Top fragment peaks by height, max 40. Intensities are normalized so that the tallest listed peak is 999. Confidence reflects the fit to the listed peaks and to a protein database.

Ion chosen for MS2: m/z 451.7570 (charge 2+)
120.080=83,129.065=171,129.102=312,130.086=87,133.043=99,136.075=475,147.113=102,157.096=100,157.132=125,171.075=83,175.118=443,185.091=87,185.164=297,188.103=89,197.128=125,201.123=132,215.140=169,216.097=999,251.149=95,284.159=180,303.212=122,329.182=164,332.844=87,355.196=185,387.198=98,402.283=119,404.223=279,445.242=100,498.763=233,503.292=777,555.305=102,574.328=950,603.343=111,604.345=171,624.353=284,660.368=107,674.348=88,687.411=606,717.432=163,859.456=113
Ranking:
1. TNLAVTQR | 99%
Modified residues: none; Chemical formula: C37H67N13O13; Mass error: +1.5 ppm; Share of listed intensity explained: 50%; Bonds covered: 5 of 7; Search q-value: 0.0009; Protein match: ubiquitinyl hydrolase 1 (usp-50, G5EBW2); Measured neutral mass: 901.499 Da; Order not shown by the fragments: T1-N2, T6-Q7
Fragment ions: 175.118 is y1 | 188.103 is a2 | 201.123 is int. VT | 216.097 is b2 | 329.182 is b3 | 387.198 is y3-NH3 | 404.223 is y3 | 503.292 is y4 | 574.328 is y5 | 687.411 is y6

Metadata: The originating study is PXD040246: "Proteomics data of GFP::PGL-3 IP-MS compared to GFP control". Organism: Caenorhabditis elegans. Experimental condition: material: embryos; treatment: heat stress (26 °C); extract: GFP-Trap immunoprecipitation. Peptides were produced with trypsin as the protease. Spectra were recorded on Orbitrap Exploris 480 using HCD fragmentation.